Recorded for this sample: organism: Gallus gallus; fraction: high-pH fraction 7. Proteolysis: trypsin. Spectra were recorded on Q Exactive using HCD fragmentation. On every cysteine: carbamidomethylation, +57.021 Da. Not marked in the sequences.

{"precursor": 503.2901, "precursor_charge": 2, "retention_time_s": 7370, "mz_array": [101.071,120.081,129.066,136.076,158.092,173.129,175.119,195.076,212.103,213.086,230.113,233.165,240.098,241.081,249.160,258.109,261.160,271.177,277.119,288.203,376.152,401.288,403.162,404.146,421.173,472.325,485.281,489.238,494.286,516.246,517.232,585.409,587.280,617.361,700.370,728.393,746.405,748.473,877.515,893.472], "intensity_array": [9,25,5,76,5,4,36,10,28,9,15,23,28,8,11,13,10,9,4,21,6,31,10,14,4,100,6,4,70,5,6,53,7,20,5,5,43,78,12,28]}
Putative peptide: QEYLALLR
Est. probability: 0.99
Lower-ranked matches: none in contention
PTMs: none; Elemental formula: C46H76N12O13; Theoretical neutral mass: 1004.5655 Da; Precursor mass error: +0.2 ppm; Intensity explained: 72%; Cleavages seen: 7 of 7; Taxon: Gallus gallus
Explained peaks:
  472.325 y4
  748.473 y6
  136.076 imm. Y
  494.286 prec-H2O(2+)
  585.409 y5
  175.119 y1
  401.288 y3
  240.098 b2-H2O
  288.203 y2
  230.113 a2
  404.146 b3-NH3
  258.109 b2
  877.515 y7
  403.162 b3-H2O
  271.177 y2-NH3
  101.071 a1
  241.081 b2-NH3
  587.280 b5-H2O
  517.232 b4-NH3
  700.370 b6-H2O
  516.246 b4-H2O
  158.092 y1-NH3
  421.173 b3